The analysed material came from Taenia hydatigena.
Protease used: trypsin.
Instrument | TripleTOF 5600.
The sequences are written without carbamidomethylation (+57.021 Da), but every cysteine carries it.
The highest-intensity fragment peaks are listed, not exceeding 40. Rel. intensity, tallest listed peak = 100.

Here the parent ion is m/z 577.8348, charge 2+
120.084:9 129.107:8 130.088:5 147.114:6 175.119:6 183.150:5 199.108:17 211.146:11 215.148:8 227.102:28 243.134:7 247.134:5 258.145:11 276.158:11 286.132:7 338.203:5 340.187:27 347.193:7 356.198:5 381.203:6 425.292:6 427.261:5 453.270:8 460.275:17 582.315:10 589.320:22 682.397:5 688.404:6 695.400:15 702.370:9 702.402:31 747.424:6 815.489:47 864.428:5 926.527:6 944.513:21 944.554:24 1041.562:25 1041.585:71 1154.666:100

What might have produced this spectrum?
LPEILELAEK, 0.99

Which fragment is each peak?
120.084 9 ?
129.107 8 ?
130.088 5 y1-NH3
147.114 6 y1
175.119 6 ?
183.150 5 a2
199.108 17 internal PE-CO
211.146 11 b2
215.148 8 ?
227.102 28 internal PE
243.134 7 internal EI
247.134 5 ?
258.145 11 y2-H2O
276.158 11 y2
286.132 7 ?
338.203 5 ?
340.187 27 b3
347.193 7 y3
356.198 5 ?
381.203 6 ?
425.292 6 ?
427.261 5 ?
453.270 8 b4
460.275 17 y4
582.315 10 internal PEILE
589.320 22 y5
682.397 5 ?
688.404 6 ?
695.400 15 b6
702.370 9 ?
702.402 31 y6
747.424 6 ?
815.489 47 y7
864.428 5 ?
926.527 6 y8-H2O
944.513 21 ?
944.554 24 ?
1041.562 25 ?
1041.585 71 y9
1154.666 100 prec

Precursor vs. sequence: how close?
With a calculated m/z of 577.8370, the error comes to -3.8 ppm.